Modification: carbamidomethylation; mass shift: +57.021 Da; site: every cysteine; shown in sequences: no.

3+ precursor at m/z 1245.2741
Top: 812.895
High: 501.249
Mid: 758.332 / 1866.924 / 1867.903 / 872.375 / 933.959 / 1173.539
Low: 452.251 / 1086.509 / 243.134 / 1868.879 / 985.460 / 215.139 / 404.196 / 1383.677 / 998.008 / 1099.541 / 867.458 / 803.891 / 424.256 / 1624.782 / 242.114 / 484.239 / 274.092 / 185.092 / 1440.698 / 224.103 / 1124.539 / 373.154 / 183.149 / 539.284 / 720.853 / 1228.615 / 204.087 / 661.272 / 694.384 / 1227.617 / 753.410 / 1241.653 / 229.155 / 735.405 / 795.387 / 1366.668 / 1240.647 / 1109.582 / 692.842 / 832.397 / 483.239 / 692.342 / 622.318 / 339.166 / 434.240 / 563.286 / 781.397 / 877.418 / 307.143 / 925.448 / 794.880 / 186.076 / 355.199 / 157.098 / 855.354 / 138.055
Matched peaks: no assignments
First choice: unknown
Neutral mass: 3732.800 Da

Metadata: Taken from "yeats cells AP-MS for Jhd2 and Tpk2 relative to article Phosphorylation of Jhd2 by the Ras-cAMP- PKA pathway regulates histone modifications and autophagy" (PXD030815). Sampled organism(s): Saccharomyces cerevisiae. Experimental condition: material: affinity-purified protein complexes from cell lysate; medium: YPD rich medium; time: grown to OD600 1.0; extract: anti-FLAG or IgG bead affinity purification, on-bead trypsin digest. The proteins had been digested by trypsin. Instrument: Q Exactive HF; fragmentation: HCD.